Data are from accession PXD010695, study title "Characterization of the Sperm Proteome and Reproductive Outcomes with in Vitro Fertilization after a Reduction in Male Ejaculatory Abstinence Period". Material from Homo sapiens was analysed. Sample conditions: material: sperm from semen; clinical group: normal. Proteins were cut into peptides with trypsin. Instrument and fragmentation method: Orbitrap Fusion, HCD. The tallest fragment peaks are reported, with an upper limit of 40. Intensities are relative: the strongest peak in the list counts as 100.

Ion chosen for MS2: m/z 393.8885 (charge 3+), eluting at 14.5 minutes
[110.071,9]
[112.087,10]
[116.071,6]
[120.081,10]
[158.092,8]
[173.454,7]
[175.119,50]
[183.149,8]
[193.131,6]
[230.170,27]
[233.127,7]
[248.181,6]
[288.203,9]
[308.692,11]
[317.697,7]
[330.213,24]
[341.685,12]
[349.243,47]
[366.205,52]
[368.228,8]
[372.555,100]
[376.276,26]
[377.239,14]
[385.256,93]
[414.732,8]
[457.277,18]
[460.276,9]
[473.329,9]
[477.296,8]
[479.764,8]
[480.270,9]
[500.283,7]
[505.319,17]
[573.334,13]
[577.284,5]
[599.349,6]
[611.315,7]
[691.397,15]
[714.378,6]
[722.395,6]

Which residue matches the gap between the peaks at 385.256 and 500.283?
Gap: 115.027 | Match: aspartate (D) | Residue mass: 115.027

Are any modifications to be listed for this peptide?
Yes, a TMT 6/10/11-plex tag on the N-terminus and oxidation on M2.

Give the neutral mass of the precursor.
The calculation (m/z − 1.00728) × 3 returns 1178.644 Da.

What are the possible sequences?
(+229.16)-FM(+15.99)RDPIR
P(correct): 99%
Not ruled out: nothing close

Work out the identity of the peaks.
ion	m/z
R-NH3 immonium	112.087
F immonium	120.081
y1-NH3	158.092
y1	175.119
y3++	193.131
intact tag	230.170
y2	288.203
a1	349.243
y3-NH3	368.228
prec-CH4SO+++	372.555
b1	377.239
y3	385.256
b2-CH4SO	460.276
y4	500.283

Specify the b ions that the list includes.
b1.

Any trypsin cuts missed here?
1 found, after R3.

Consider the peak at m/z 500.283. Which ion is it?
Ion: y4. m/z: 500.283. Corresponds to the last 4 residues (DPIR), charge 1+.